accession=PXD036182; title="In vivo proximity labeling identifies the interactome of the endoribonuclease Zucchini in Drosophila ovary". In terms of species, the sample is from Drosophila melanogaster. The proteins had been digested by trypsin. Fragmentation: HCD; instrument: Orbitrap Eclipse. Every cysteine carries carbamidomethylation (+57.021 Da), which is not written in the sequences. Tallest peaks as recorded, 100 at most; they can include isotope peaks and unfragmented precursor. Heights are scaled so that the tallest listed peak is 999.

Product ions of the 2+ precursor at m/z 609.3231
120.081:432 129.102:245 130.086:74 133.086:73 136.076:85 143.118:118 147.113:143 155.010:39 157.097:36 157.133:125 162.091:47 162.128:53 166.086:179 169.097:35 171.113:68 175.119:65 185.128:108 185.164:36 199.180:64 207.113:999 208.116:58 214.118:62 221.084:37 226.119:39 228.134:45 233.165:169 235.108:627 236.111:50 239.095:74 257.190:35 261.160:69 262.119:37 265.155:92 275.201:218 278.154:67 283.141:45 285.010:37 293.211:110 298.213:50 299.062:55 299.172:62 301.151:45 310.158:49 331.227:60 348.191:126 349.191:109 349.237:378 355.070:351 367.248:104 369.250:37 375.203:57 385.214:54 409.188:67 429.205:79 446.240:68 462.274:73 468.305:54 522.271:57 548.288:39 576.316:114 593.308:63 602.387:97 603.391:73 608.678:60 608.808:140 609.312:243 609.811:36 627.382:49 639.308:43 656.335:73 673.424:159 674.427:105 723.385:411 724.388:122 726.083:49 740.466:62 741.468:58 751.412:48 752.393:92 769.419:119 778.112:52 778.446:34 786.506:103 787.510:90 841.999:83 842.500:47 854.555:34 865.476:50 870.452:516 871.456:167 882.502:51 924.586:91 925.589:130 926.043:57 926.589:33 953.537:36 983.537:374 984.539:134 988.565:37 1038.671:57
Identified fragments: 147.113 -> y1 +K, 278.154 -> y2 +M, 462.274 -> y4 +LA, 576.316 -> y5 +N, 723.385 -> y6 +F, 870.452 -> y7 +F, 983.537 -> y8 +L, 235.108 -> b2 +SF, 348.191 -> b3 +L, 129.102 -> y1-H2O, 130.086 -> y1-NH3, 207.113 -> a2, 299.172 -> internal NLA, 375.203 -> internal FNL, 409.188 -> internal FFN, 446.240 -> internal FNLA, 522.271 -> internal LFFN, 120.081 -> imm. F, 208.116 -> a2 M+1, 236.111 -> b2 M+1, 724.388 -> y6 M+1, 871.456 -> y7 M+1, 984.539 -> y8 M+1
Candidate sequences:
1. SFLFFNLAMK | firm
Explained intensity: 45%
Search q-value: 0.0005
Order not fixed by the main ion series: S1-F2, L7-A8
Probable co-eluting peptide: VNSVGQALLAVF/2 at m/z 609.35, with 166.086 -> y1, 214.118 -> b2, 265.155 -> y2, 301.151 -> b3, 656.335 -> b7, 769.419 -> b8, 882.502 -> b9, 953.537 -> b10